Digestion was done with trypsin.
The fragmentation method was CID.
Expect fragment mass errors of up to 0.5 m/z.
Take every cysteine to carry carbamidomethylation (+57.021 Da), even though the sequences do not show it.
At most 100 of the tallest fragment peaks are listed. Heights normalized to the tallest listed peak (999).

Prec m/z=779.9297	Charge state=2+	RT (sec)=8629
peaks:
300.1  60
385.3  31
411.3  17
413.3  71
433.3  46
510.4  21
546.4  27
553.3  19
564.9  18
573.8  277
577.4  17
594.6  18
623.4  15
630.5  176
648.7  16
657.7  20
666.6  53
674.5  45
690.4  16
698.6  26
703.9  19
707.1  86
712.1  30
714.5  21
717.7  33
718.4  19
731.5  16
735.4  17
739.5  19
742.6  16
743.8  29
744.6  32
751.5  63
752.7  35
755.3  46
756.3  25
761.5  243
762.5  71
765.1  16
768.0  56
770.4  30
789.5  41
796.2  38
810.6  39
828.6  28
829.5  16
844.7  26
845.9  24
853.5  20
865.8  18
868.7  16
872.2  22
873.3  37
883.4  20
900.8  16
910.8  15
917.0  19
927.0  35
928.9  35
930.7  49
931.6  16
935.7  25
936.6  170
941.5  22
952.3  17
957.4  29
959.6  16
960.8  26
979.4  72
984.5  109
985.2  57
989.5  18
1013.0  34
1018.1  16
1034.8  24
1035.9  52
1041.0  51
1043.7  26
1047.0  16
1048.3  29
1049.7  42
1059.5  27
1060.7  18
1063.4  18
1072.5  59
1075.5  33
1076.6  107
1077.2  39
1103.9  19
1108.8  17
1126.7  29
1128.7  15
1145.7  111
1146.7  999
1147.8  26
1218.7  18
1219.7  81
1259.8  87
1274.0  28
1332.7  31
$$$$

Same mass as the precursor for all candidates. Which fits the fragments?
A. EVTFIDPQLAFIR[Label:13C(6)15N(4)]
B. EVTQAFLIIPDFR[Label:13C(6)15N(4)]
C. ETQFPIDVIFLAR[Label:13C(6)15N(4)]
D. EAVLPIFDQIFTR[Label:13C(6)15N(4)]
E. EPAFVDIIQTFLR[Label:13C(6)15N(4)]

EAVLPIFDQIFTR[Label:13C(6)15N(4)], labeled D. Matched b and y ions stand at 2 for A, 5 for B, 2 for C, 18 for D and 6 for E.

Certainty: 99%
Matched peaks: 385.3 a4, 413.3 b4, 433.3 y3, 510.4 b5, 546.4 y4, 573.8 y9^2, 630.5 y10^2, 674.5 y5, 770.4 b7, 789.5 y6, 936.6 y7, 1049.7 y8, 1126.7 b10, 1146.7 y9, 1147.8 y9 M+1, 1259.8 y10